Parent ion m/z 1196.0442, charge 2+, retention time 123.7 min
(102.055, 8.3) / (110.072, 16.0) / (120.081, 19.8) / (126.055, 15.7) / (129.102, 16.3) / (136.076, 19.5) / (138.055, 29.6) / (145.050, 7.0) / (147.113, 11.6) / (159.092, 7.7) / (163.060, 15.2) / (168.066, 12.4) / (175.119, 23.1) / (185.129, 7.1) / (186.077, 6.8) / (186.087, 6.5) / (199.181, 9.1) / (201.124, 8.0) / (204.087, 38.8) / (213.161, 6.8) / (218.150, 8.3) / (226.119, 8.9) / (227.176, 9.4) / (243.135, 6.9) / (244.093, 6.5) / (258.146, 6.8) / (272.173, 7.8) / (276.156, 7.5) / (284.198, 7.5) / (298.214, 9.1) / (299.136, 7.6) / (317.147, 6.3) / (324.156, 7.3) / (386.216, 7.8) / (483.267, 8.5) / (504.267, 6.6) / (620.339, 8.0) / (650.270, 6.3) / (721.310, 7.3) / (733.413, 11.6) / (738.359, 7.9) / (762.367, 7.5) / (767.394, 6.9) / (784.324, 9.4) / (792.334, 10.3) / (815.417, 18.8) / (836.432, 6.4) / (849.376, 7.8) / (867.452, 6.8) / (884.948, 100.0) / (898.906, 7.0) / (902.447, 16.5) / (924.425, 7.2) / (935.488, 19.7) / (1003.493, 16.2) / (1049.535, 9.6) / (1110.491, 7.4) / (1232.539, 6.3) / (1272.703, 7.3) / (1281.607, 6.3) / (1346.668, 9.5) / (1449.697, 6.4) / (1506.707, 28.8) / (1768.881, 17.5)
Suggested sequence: GGEQGWAAQPIWADADTWFER
Probability: 90%
Mods: none
Matched intensity: 16%
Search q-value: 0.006
Labelled peaks: imm E at 102.06, imm F at 120.08, imm W at 159.09, y1 at 175.12, b3 at 244.09, y5 at 738.36, y7 at 924.43, y9 at 1110.49, b12 at 1281.61, y12 at 1506.71

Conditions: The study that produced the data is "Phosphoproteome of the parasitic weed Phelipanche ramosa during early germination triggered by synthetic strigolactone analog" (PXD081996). Recorded for this sample: organism: Phelipanche ramosa; material: seeds. Enzyme used for proteolysis: trypsin. The instrument in this experiment was Orbitrap Exploris 240; ions were fragmented by HCD.